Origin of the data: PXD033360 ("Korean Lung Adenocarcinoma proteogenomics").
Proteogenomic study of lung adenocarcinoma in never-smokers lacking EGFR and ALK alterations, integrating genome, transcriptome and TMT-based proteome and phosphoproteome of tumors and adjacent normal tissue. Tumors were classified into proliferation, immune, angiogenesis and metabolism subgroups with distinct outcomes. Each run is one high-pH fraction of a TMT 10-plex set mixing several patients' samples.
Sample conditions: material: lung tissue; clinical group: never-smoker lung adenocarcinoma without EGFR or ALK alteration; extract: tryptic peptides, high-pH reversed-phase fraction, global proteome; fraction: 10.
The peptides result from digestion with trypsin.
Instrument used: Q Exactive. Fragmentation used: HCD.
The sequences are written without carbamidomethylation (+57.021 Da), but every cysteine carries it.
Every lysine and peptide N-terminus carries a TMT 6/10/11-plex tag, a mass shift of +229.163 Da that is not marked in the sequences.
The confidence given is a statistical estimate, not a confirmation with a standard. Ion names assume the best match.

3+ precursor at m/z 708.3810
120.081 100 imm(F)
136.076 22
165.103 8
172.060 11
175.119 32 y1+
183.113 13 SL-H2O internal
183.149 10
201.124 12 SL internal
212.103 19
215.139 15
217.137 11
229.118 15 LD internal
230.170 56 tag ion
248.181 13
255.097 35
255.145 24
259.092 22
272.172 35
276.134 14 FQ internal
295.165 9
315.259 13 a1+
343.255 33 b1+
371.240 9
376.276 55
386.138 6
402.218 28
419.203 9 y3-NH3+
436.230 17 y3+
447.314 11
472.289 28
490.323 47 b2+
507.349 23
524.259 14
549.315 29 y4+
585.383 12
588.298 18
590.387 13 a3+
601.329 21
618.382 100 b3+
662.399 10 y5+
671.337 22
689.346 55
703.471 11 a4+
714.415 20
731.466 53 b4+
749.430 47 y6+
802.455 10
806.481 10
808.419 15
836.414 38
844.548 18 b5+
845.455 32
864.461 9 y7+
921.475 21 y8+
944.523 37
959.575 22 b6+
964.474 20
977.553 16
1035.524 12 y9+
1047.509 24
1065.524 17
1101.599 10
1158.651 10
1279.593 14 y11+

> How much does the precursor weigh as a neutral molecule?
M = (m/z − 1.00728) × 3 = 2122.121 Da.

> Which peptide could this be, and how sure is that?
LFQLLDENGDSLINFR (99%)

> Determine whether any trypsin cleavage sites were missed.
None present.